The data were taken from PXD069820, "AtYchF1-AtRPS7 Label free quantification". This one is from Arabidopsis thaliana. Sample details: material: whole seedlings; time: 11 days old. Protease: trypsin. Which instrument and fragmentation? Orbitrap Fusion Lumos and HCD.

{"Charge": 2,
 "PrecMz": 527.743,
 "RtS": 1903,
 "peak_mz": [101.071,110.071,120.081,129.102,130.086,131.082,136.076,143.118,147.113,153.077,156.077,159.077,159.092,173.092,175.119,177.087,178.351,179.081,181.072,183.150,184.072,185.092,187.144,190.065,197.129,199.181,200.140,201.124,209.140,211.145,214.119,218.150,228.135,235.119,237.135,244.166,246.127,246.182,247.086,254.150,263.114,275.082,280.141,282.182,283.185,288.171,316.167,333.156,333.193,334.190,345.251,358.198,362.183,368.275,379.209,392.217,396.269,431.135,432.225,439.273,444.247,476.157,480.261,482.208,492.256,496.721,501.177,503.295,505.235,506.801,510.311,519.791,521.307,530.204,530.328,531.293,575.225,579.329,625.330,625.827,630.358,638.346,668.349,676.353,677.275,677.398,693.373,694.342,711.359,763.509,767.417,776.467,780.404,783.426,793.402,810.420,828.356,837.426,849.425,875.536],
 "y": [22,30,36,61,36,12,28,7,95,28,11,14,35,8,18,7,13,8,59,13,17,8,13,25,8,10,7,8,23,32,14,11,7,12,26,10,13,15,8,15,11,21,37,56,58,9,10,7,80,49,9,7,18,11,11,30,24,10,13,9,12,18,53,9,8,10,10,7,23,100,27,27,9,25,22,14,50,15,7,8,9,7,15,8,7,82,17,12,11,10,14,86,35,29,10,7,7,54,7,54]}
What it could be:
  (+57.02)-C(+57.02)GSNVFWK	90%
Modified residues: carbamidomethylation on the N-terminus and carbamidomethylation on C1
Chemical formula: C47H67N13O13S
Calculated mass: 1053.4702 Da
Share of listed intensity explained: 29%
Bonds covered: 7 of 7
Observed mass: 1053.471 Da
Peak annotations: 120.081 -> Imm-F, 129.102 -> y1-H2O, 130.086 -> y1-NH3, 147.113 -> y1, 159.092 -> Imm-W, 190.065 -> a1, 247.086 -> a2, 275.082 -> b2, 316.167 -> y2-NH3, 333.193 -> y2, 476.157 -> b4, 480.261 -> y3, 575.225 -> b5, 579.329 -> y4, 676.353 -> y5-NH3, 693.373 -> y5, 780.404 -> y6, 837.426 -> y7